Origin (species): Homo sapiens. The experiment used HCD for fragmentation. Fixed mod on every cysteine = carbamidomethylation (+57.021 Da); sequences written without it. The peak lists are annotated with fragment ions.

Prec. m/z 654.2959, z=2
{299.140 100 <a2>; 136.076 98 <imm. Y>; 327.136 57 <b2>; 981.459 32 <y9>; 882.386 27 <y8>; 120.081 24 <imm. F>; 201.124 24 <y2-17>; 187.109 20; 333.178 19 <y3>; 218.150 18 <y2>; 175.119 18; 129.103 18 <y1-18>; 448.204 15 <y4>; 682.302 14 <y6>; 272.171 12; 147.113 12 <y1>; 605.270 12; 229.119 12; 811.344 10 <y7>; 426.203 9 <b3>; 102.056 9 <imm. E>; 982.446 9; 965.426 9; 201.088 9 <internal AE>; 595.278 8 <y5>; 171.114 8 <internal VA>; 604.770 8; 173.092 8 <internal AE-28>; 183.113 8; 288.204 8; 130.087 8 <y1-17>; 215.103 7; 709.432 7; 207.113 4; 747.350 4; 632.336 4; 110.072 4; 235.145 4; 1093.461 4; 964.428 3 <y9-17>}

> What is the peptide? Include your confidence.
YYVAESFN[Deamidated]DAK
ID confidence: secure
Competing matches: none in contention

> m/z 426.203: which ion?
The m/z 426.203 peak is b3, meaning the first 3 residues (YYV), charge 1+.

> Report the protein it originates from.
Phenylalanine-4-hydroxylase (PAH, P00439), residues 386 to 396.